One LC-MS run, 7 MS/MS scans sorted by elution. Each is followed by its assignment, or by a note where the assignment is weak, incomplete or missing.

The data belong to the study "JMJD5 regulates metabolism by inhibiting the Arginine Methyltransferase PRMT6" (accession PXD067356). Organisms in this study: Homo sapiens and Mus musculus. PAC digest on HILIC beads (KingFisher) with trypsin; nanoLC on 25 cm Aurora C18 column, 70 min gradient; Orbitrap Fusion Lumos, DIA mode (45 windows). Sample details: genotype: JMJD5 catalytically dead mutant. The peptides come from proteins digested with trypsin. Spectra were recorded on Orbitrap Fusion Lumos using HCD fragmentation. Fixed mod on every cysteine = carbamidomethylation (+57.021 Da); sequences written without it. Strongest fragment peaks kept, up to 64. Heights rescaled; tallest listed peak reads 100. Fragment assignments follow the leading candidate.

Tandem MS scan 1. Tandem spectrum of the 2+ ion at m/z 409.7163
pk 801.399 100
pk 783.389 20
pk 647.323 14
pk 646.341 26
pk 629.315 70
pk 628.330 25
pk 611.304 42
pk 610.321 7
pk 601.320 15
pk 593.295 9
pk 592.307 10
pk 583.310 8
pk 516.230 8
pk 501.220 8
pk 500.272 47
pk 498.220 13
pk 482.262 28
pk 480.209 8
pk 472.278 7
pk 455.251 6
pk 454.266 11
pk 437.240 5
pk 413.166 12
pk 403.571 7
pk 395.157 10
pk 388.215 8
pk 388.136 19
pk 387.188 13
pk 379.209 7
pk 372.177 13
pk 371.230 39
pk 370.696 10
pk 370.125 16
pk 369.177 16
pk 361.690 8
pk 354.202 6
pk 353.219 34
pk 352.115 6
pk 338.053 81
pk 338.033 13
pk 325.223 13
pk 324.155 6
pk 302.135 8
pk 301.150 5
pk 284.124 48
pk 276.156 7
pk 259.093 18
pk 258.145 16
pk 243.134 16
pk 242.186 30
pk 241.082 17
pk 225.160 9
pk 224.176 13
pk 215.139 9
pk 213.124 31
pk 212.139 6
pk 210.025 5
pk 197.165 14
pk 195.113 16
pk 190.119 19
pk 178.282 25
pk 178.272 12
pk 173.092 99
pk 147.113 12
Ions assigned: -
Best candidate: none found
Neutral mass: 817.418 Da

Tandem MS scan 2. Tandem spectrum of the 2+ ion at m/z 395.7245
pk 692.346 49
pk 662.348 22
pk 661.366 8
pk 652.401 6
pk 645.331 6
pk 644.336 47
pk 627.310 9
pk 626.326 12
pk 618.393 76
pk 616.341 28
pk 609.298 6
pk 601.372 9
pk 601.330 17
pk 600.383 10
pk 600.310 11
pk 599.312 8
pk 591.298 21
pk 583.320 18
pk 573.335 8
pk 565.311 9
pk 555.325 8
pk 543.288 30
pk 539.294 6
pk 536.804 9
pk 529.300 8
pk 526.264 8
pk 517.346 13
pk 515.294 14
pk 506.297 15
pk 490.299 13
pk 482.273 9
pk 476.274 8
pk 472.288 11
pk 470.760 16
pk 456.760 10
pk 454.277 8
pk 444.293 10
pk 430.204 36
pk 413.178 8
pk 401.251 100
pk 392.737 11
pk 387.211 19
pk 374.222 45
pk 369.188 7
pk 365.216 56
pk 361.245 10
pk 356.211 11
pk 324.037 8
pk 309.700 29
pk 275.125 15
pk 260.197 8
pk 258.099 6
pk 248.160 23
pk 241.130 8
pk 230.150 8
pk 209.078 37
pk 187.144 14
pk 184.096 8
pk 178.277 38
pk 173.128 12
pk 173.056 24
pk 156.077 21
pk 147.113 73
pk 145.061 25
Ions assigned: 147.113 y1 +K; 248.160 y2 +T; 361.245 y3 +I; 517.346 y4 +R; 145.061 b2 +SG; 430.204 b4 +ER; 543.288 b5 +I; 644.336 b6 +T; 230.150 y2-H2O; 413.178 b4-NH3; 526.264 b5-NH3; 626.326 b6-H2O; 627.310 b6-NH3; 515.294 a5; 616.341 a6; 387.211 p-NH3^2
Best candidate: SGERITK
Probability: 75%
Neutral mass: 789.434 Da

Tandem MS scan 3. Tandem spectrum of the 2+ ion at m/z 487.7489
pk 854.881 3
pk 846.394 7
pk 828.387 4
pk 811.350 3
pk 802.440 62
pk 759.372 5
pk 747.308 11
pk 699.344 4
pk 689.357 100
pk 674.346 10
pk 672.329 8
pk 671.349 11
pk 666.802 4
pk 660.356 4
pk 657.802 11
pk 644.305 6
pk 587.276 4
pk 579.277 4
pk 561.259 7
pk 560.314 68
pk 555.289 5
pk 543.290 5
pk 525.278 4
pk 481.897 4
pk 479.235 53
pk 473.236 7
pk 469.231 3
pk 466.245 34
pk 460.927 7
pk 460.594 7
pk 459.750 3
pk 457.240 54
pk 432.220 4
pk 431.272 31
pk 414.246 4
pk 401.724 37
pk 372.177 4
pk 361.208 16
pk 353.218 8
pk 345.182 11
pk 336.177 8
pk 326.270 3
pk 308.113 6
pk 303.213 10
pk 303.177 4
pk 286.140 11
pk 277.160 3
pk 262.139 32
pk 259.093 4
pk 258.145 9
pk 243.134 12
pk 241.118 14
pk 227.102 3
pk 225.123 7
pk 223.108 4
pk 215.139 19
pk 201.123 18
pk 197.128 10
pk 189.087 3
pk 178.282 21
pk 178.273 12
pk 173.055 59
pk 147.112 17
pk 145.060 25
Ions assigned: 147.112 y1 +K; 689.357 y6; 345.182 y6^2; 802.440 y7 +L; 401.724 y7^2; 173.055 b2 +GD; 286.140 b3 +L; 699.344 b7; 828.387 b8 +E; 671.349 y6-H2O; 672.329 y6-NH3; 336.177 y6-H2O^2; 811.350 b8-NH3; 145.060 a2; 258.145 a3; 479.235 p-NH3^2
Best candidate: GDLGER[Methyl]GEK
Probability: 35%
Competing matches: GDLEGR[Methyl]GEK (15%)
Neutral mass: 973.483 Da

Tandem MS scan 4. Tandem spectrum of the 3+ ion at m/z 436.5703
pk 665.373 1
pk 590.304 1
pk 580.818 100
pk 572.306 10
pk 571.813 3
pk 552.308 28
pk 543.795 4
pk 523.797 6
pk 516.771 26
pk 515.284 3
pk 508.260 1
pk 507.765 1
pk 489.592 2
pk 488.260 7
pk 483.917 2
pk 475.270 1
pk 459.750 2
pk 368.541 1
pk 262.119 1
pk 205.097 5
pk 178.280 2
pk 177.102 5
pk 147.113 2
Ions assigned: 147.113 y1 +K; 665.373 y5; 475.270 y8^2 +GAR; 523.797 y9^2 +P; 552.308 y10^2 +G; 368.541 y10^3; 580.818 y11^2 +G; 205.097 b2 +FG; 262.119 b3 +G; 515.284 y9-NH3^2; 543.795 y10-NH3^2; 572.306 y11-NH3^2; 508.260 b10-H2O^2; 177.102 a2
Best candidate: FGGPGARARYQK
Probability: 95%
Modifications: none
Bond coverage: 6 of 11
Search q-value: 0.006
Neutral mass: 1306.689 Da

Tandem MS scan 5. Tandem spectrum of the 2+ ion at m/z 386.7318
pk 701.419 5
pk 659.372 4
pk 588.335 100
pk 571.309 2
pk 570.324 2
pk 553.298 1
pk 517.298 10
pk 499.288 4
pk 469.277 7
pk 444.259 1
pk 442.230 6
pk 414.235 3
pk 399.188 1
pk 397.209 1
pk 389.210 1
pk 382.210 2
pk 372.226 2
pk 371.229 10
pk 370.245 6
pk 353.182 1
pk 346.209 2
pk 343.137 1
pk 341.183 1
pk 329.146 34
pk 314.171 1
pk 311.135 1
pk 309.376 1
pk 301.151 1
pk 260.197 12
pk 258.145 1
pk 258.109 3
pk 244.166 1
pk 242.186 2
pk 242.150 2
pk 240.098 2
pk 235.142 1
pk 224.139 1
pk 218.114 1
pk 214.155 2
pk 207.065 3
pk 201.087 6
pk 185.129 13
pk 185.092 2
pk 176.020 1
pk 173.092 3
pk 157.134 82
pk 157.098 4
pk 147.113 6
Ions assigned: -
Best candidate: none found
Neutral mass: 771.449 Da

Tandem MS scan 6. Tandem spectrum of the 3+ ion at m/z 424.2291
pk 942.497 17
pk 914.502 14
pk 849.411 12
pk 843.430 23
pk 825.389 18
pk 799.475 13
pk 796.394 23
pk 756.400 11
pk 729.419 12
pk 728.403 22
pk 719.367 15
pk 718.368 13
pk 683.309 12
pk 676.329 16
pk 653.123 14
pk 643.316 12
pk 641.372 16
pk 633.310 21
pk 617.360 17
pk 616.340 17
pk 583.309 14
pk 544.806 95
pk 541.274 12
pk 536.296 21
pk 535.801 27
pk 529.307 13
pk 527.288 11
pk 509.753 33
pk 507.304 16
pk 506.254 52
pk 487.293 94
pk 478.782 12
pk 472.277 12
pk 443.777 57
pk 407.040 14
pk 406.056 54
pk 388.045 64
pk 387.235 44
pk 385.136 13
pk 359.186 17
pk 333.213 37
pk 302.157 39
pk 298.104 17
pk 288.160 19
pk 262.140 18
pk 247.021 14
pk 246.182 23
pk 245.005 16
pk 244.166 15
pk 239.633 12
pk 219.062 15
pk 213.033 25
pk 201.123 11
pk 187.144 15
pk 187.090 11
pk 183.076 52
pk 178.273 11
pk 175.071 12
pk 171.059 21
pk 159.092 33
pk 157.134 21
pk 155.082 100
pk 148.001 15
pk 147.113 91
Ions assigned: -
Best candidate: none found
Neutral mass: 1269.665 Da

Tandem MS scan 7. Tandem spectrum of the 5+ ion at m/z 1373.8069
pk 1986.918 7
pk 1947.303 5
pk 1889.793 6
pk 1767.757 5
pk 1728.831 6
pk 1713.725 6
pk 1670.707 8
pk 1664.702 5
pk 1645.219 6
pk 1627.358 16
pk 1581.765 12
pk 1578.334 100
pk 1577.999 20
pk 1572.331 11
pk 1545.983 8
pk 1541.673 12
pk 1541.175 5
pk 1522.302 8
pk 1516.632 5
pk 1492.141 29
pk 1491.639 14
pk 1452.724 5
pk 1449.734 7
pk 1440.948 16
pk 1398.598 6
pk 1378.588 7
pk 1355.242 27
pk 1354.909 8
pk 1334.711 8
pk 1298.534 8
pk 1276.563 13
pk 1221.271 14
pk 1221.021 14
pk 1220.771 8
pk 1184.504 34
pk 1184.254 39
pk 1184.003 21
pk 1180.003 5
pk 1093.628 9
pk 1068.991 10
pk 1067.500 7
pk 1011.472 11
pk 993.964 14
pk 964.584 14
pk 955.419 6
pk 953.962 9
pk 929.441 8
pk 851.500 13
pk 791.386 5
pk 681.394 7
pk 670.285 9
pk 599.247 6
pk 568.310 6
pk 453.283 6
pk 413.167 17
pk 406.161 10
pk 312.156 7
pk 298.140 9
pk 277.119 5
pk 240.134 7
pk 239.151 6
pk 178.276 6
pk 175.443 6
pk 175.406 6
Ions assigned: -
Best candidate: no confident match
Neutral mass: 6863.998 Da